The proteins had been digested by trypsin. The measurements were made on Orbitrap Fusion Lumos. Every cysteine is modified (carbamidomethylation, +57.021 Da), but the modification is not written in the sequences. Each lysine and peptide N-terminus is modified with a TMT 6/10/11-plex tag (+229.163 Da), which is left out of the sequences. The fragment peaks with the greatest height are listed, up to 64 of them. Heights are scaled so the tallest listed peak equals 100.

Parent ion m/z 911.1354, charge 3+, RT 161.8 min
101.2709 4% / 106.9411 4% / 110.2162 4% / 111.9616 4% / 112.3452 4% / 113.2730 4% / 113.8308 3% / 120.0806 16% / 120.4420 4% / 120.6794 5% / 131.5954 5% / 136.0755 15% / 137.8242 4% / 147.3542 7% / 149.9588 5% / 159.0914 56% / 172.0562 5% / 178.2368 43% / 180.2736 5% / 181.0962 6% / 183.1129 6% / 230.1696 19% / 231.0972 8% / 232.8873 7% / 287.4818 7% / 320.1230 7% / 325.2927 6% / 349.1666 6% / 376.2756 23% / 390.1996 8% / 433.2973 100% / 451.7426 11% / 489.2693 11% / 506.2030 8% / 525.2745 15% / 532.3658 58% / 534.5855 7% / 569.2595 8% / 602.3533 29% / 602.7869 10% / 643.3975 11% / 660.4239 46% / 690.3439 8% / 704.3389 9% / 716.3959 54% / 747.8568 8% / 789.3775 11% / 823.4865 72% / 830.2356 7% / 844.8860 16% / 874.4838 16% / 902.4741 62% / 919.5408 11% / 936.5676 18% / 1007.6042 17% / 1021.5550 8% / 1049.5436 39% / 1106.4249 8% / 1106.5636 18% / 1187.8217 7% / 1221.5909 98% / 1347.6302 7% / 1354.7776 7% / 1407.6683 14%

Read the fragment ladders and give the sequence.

For the precursor at m/z 911.1354 in charge state 3+, the neutral mass is 2730.384 Da.

y series, C-terminal residue first, counted from water plus a proton (19.018):
y1 376.2756: +357.2578 = K(+229.16)
y2 433.2973: +57.0217 = G
y3 532.3658: +99.0685 = V
y4 660.4239: +128.0581 = Q
y5 823.4865: +163.0626 = Y
y6 936.5676: +113.0811 = L/I
y7 1007.6042: +71.0366 = A
Remaining mass between the last y ion and MH+: 1723.79 = a stretch of undetermined residues

Reading from the N-terminal end, the b series starts at a proton (1.007):
b1 390.1996: +389.1923 = C(+57.02) with the terminal +229.16
b2 489.2693: +99.0697 = V
b3 602.3533: +113.0840 = L/I
b4 716.3959: +114.0426 = N
b5 902.4741: +186.0782 = W
b6 1049.5436: +147.0695 = F
b7 1106.5636: +57.0200 = G
b8 1221.5909: +115.0273 = D
b9 1407.6683: +186.0774 = W

Across the two ladders, b 1407.6683 to the complement of y 1007.6042: 317.13 = possibly M + W (order not shown)

These singly charged ions give only part of the sequence: CVLNWFGDW[317.13 Da]ALYQVGK. L = Leu or Ile.

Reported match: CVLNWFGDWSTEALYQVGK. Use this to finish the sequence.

Gap 317.13 -> STE (317.122)
Total: 2730.388 Da calculated, 2730.384 Da from the precursor.

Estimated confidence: confident
What each peak is: F immonium 120.0806, Y immonium 136.0755, W immonium 159.0914, whole tag 230.1696, internal TE 231.0972, internal FGD 320.1230, y(1) 376.2756, b(1) 390.1996, y(2) 433.2973, b(2) 489.2693, internal WFGD 506.2030, y(3) 532.3658, b(3) 602.3533, y(4)-NH3 643.3975, y(4) 660.4239, b(4) 716.3959, y(5) 823.4865, a(5) 874.4838, b(5) 902.4741, y(6)-NH3 919.5408, y(6) 936.5676, y(7) 1007.6042, a(6) 1021.5550, b(6) 1049.5436, b(7) 1106.5636, b(8) 1221.5909, b(9) 1407.6683